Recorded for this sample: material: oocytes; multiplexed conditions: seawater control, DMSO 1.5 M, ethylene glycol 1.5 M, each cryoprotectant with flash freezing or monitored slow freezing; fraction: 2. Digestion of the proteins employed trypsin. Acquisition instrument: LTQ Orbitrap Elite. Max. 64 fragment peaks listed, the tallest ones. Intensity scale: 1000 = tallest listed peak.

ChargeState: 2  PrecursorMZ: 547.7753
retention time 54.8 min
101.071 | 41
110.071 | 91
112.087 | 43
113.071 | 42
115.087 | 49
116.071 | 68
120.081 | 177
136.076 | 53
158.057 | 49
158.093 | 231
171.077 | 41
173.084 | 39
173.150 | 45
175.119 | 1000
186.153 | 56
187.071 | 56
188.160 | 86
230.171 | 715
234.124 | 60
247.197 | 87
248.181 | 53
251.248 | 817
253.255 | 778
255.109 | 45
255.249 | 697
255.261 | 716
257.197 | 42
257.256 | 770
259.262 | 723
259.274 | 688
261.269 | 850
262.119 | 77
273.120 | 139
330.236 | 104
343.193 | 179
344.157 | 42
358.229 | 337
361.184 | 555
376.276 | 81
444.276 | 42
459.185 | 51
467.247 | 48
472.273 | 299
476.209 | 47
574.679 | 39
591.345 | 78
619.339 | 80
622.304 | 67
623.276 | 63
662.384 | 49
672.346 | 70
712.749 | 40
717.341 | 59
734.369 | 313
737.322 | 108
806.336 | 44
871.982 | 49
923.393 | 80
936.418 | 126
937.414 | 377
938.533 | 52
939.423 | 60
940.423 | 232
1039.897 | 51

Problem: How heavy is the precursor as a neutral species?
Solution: The expression (m/z − 1.00728) × 2 evaluates to 1093.536 Da.

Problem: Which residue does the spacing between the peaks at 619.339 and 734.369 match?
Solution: Between the peaks lies a gap of 115.030, matching aspartate (D), for which the residue mass is 115.027.

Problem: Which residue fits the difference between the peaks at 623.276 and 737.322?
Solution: Taking the difference yields 114.046, in agreement with asparagine (N), residue mass 114.043.

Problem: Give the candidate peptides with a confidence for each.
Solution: (tmt)-QNFDADR
Conf.: 99%

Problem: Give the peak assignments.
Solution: 101.07 imm. Q; 112.09 imm. R-NH3; 120.08 imm. F; 158.09 y1-NH3; 175.12 y1; 230.17 whole tag; 273.12 y2-NH3; 330.24 a1; 344.16 y3-NH3; 358.23 b1; 361.18 y3; 444.28 a2; 459.19 y4-NH3; 472.27 b2; 476.21 y4; 591.35 a3; 619.34 b3; 623.28 y5; 717.34 b4-NH3; 734.37 b4; 737.32 y6

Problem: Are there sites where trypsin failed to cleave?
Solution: No missed cleavages.

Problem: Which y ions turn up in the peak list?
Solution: y1, y3, y4, y5 and y6.